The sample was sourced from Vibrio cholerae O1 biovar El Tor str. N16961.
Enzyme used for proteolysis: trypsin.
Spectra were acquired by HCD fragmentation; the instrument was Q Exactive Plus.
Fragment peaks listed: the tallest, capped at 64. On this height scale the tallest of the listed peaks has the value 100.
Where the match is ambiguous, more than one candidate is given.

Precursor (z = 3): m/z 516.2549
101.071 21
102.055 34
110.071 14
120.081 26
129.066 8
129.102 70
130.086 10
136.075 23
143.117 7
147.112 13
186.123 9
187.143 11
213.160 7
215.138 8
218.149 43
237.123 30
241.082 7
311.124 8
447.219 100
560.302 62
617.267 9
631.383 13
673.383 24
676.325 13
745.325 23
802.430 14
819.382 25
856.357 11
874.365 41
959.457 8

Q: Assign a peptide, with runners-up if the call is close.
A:
#1 GHTYSAQELLGGDAK - confident

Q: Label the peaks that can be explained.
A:
147.112  y1
218.149  y2
447.219  y5
560.302  y6
673.383  y7
802.430  y8
617.267  b6
745.325  b7
874.365  b8
129.102  y1-H2O
130.086  y1-NH3
856.357  b8-H2O
101.071  Imm-Q
102.055  Imm-E
110.071  Imm-H
136.075  Imm-Y

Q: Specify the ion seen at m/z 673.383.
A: It is y7 at m/z 673.383: the last 7 residues (LLGGDAK), charge 1+.